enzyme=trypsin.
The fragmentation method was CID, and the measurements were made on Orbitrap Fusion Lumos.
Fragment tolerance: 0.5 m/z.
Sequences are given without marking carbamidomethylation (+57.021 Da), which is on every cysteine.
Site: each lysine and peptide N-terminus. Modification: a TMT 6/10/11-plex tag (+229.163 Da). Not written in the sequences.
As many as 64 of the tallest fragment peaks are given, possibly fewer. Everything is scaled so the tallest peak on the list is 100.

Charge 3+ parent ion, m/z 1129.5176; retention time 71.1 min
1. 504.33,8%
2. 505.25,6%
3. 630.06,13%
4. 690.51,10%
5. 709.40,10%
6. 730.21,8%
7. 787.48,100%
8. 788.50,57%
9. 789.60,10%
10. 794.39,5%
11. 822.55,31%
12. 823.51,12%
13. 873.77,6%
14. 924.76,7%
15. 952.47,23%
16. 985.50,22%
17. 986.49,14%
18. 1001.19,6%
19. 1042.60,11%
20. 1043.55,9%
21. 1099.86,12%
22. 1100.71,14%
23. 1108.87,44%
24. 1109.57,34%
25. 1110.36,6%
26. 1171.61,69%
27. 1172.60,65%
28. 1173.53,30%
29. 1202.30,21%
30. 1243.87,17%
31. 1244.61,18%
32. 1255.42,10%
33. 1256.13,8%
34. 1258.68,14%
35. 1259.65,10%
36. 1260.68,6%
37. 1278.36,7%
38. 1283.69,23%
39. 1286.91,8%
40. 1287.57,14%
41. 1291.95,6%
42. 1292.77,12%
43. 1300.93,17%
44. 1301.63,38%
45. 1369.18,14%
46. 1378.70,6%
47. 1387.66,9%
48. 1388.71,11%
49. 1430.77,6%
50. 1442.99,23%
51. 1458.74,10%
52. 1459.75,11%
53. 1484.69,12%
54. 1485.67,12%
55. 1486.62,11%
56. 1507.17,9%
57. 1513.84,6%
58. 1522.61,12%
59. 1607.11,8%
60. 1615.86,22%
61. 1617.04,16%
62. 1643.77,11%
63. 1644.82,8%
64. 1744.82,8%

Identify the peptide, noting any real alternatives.
DCFGLYGEPSEGTTGQAESSCHPGEQK
Probability correct: 0.99

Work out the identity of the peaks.
| m/z | ion |
|---|---|
| 504.33 | y2 |
| 630.06 | y9²⁺ |
| 690.51 | y4 |
| 709.40 | b4 |
| 787.48 | y5 |
| 788.50 | y5 13C |
| 924.76 | y6 |
| 985.50 | b6 |
| 986.49 | b6 13C |
| 1042.60 | b7 |
| 1043.55 | b7 13C |
| 1108.87 | y19²⁺ or b19²⁺ |
| 1171.61 | y8 or b8 |
| 1258.68 | y9 |
| 1259.65 | y9 13C |
| 1300.93 | b22²⁺ |
| 1387.66 | y10 |
| 1458.74 | y11 |
| 1459.75 | y11 13C |
| 1484.69 | b11 |
| 1485.67 | b11 13C |
| 1643.77 | y13 |
| 1644.82 | y13 13C |
| 1744.82 | y14 |

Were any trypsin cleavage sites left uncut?
None present.

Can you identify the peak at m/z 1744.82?
m/z 1744.82 corresponds to y14, i.e. the last 14 residues (TGQAESSCHPGEQK), charge 1+.

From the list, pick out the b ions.
b4, b6, b7, b11 and b22.